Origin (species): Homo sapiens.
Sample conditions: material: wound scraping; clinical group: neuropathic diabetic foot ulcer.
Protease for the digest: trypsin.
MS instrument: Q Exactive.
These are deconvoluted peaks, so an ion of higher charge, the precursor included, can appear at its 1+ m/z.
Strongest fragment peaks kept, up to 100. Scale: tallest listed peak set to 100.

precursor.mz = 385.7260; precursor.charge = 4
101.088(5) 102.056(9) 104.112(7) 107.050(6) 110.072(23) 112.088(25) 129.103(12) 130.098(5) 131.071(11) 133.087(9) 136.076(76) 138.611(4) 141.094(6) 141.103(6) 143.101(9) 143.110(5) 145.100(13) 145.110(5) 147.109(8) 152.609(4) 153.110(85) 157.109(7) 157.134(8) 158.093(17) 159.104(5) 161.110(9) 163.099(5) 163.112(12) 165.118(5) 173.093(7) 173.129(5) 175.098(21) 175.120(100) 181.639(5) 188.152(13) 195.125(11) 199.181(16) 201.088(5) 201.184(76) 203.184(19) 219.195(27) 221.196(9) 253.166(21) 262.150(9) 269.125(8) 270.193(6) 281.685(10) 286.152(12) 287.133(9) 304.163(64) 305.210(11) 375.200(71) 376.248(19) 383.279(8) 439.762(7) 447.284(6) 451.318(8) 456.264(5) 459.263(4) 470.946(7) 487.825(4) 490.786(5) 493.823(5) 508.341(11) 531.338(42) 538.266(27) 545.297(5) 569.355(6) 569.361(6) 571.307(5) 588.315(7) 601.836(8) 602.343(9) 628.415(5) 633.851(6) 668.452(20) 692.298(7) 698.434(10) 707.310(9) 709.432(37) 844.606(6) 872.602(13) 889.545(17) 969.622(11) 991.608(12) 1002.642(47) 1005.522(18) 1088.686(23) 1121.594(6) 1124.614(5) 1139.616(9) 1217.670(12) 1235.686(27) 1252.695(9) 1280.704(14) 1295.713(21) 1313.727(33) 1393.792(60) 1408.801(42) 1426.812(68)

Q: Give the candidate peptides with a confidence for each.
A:
1. LLRK[iTRAQ8plex]GNYSER (prob. 0.99)

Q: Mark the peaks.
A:
102.056: immonium E
112.088: immonium R-17
136.076: immonium Y
157.109: y1-18
158.093: y1-17
175.120: y1
199.181: a2
286.152: y2-18
287.133: y2-17
304.163: y2
383.279: b3
493.823: b6^2+
707.310: y6-18
844.606: a5
872.602: b5
969.622: b6-17
1139.616: y7-18
1295.713: y8-18
1313.727: y8
1408.801: y9-18
1426.812: y9

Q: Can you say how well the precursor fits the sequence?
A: By calculation the m/z is 385.7282, which means an error of -5.6 ppm.

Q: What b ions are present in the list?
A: b3, b5 and b6.

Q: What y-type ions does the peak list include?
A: y1, y2, y8 and y9.